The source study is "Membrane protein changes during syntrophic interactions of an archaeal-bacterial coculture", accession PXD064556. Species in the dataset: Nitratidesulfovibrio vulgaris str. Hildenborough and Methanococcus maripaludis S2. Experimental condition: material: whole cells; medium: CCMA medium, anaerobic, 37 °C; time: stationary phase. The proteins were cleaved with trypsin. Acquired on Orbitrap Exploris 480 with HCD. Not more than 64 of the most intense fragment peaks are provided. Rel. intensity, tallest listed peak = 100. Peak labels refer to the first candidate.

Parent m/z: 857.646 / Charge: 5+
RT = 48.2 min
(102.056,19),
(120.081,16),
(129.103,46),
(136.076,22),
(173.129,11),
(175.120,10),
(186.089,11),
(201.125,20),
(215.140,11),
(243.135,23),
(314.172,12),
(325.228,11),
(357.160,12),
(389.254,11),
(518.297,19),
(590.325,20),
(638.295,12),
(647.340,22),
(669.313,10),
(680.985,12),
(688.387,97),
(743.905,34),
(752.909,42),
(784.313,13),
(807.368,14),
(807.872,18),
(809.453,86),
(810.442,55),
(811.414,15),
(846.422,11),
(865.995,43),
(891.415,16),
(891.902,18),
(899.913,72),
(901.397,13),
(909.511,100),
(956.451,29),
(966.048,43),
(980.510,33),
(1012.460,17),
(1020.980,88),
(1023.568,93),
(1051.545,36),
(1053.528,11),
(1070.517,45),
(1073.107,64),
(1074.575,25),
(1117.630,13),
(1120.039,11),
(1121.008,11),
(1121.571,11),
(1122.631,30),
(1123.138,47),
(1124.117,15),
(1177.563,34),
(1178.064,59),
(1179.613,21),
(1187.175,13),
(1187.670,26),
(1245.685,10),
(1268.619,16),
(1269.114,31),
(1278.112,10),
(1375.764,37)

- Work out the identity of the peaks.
  909.51 y16²⁺ | 688.39 y12²⁺ | 1023.57 y18²⁺ | 1020.98 b18²⁺ | 809.45 y14²⁺ | 899.91 b16²⁺ | 1073.11 y19²⁺ | 1178.06 b21²⁺ M+1 | 1123.14 y20²⁺ M+1 | 1070.52 b19²⁺ | 866.00 y15²⁺ | 966.05 y17²⁺ | 752.91 y13²⁺ | 1375.76 y12 | 1051.55 y9 | 743.91 y13-H2O²⁺ | 1177.56 b21²⁺ | 980.51 y8 | 1269.11 b23-NH3²⁺ | 1122.63 y20²⁺ | 956.45 b17²⁺ | 243.14 int. LE | 136.08 Y immonium | 647.34 y5 | 590.33 y10²⁺ | 201.13 int. LS | 102.06 E immonium | 518.30 y4 | 807.87 b14²⁺ M+1 | 1012.46 b18-NH3²⁺ | 1268.62 b23-H2O²⁺ | 120.08 F immonium | 807.37 b14²⁺ | 784.31 b6 | 680.99 b18³⁺ | 314.17 int. VVD | 173.13 int. LS-CO | 325.23 int. PVK | 215.14 int. IT | 389.25 y3 | 1120.04 b20²⁺ | 186.09 int. GQ | 175.12 y1

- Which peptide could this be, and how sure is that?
  DYKDFDM[+15.9949]NGNKVGIGQLEVVDLSILEPVKAGLYEEITR
Assignment confidence: 99%
Runners-up: n/a

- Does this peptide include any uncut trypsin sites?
  The chain stayed uncut after K3, K11 and K29, which makes 3.

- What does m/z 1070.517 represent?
  Identity of m/z 1070.517: b19²⁺ - the first 19 residues (DYKDFDMNGNKVGIGQLEV), charge 2+.

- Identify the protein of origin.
  inorganic diphosphatase (ppaC, Q72BJ9, Nitratidesulfovibrio vulgaris), residues 201 to 238.

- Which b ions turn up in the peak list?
  b6, b14, b16, b17, b18, b19, b20 and b21.